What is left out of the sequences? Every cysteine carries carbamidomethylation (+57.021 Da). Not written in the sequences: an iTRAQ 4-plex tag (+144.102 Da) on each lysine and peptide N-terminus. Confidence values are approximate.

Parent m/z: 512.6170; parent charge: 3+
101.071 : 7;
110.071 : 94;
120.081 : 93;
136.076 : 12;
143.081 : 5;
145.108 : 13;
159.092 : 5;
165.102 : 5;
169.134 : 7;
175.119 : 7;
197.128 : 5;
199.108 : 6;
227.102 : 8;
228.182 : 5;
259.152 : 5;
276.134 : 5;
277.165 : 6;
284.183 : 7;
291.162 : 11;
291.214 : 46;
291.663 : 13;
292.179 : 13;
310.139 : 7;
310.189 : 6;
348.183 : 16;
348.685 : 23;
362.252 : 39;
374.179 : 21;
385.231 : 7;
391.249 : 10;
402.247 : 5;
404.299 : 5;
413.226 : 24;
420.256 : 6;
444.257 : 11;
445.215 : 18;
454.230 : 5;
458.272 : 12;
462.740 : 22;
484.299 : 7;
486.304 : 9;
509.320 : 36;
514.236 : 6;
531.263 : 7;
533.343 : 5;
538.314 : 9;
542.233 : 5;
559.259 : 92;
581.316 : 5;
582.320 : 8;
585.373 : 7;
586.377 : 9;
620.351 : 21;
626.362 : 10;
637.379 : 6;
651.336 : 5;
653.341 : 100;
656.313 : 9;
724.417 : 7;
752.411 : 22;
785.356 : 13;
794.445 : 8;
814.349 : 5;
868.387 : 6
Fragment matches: {"y1 +K": 291.214, "y2 +A": 362.252, "y3 +F": 509.320, "y4 +Q": 637.379, "b1 +F": 292.179, "b2 +V": 391.249, "b3 +F": 538.314, "b4 +D": 653.341, "b5 +V": 752.411, "y4-17": 620.351, "a5": 724.417, "imm(Q)": 101.071, "imm(F)": 120.081, "tag ion": 145.108}
Likeliest peptide: FVFDVFQFAK, 0.90
PTMs: only the fixed ones; Chemical formula: C72[13C]6H110N14[15N]2O16; Calculated mass: 1534.8428 Da; Mass error: -8.8 ppm; Intensity explained: 41%; Cleavages seen: 9 of 9; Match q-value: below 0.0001; Protein match: UDP-N-acetylhexosamine pyrophosphorylase-like protein 1 (Uap1l1, Q3TW96); Residues: 384-393; Protein's organism: Mus musculus

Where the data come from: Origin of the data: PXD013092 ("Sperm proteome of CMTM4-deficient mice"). Source species: Mus musculus. The sample: material: sperm; itraq mix: Cmtm4 knockout and wild type. Protease: trypsin. The data come from Q Exactive.